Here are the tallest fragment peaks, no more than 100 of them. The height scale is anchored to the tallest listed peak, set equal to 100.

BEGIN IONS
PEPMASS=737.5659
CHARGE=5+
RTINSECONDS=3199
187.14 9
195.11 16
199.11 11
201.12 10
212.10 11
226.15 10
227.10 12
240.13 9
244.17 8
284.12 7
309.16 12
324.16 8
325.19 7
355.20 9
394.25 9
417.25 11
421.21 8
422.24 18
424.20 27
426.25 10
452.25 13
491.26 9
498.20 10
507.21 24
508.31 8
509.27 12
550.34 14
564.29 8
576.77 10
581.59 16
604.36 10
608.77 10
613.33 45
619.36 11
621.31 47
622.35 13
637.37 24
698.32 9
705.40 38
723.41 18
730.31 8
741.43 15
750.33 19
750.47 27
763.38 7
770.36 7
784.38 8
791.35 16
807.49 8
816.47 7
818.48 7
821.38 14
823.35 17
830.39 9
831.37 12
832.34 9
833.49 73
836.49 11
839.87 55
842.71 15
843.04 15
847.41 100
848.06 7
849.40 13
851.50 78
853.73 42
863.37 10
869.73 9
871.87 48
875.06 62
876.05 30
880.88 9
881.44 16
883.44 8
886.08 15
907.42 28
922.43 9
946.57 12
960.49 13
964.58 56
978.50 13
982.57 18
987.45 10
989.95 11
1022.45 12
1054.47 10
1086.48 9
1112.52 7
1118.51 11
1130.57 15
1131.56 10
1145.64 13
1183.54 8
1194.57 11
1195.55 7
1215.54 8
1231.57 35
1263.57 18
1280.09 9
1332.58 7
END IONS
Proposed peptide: KPPNLSITIPPPEKETQAPGEQDSM(+15.99)LPEGFQNR plus a sodium ion in place of a proton (+21.982 Da), site not determined
Posterior probability: 90%
Other contenders: nothing close
From protein: Inactive rhomboid protein 2 (RHBDF2, Q6PJF5)
Protein positions: 23-55
Neutral mass: 3682.793 Da
Explained peaks:
mz,ion
564.29,y4
621.31,y5 +G
847.41,y7 +PE
424.20,y7^2
960.49,y8 +L
1194.57,y10 +SM(+15.99)
730.31,y12^2 +QD(+21.98)
823.35,y14^2 +GE
871.87,y15^2 +P
1086.48,y19^2
1263.57,y22^2 +PEK
842.71,y22^3
875.06,y23^3 +P
907.42,y24^3 +P
226.15,b2 +KP
550.34,b5 +PNL
637.37,b6 +S
851.50,b8 +IT
426.25,b8^2
964.58,b9 +I
830.39,y7-NH3
698.32,y12-CH4SO^2
791.35,y14-CH4SO^2
839.87,y15-CH4SO^2
863.37,y15-NH3^2
1054.47,y19-CH4SO^2
619.36,b6-H2O
833.49,b8-H2O
417.25,b8-H2O^2
946.57,b9-H2O
195.11,internal-PP
199.11,internal-PE-CO
201.12,internal-LS
212.10,internal-PN
227.10,internal-PE
284.12,internal-PGE
309.16,internal-PPN
324.16,internal-PPE
325.19,internal-PNL
355.20,internal-PEK
421.21,internal-PPPE
422.24,internal-PPNL
452.25,internal-PPEK
622.35,internal-PPNLSI

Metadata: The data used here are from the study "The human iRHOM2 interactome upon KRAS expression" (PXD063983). Sample source (organism): Homo sapiens. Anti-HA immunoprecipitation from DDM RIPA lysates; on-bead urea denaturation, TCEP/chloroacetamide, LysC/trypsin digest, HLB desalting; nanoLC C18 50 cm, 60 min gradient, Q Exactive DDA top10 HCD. Recorded for this sample: material: cells (anti-HA immunoprecipitate); genotype: HA-iRhom2 wild type; treatment: KRAS G12V expression; medium: DMEM high glucose with 10% FBS; extract: anti-HA pull-down, on-bead tryptic digest. Proteolysis: trypsin. MS/MS on Q Exactive, fragmentation by HCD.